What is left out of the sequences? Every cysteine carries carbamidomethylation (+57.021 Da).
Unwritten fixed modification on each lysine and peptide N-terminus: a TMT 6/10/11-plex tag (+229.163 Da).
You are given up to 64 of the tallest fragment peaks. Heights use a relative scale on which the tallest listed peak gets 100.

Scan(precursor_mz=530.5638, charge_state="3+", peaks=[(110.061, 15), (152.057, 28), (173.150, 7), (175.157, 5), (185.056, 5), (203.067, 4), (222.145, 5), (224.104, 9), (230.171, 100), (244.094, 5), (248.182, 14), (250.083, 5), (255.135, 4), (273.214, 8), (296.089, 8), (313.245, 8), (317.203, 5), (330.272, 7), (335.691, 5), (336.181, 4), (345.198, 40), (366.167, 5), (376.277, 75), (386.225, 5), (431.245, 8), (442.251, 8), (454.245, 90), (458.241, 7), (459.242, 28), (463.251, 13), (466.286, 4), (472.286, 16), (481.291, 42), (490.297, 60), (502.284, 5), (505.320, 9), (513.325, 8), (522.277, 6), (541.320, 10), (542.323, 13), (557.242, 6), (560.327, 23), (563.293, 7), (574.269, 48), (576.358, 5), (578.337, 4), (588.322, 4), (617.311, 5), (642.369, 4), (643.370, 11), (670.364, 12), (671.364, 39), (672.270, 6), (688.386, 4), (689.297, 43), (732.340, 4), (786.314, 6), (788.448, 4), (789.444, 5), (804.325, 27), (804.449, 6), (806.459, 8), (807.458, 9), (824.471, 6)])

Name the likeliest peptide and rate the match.
DNDDDQS[Phospho]DK
How sure: confident

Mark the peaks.
230.171,cleaved tag
317.203,a1
345.198,b1
376.277,y1
431.245,a2
459.242,b2
557.242,b3-NH3
560.327,y3-H3PO4
574.269,b3
672.270,b4-NH3
688.386,y4-H3PO4
689.297,b4
786.314,b5-H2O
804.325,b5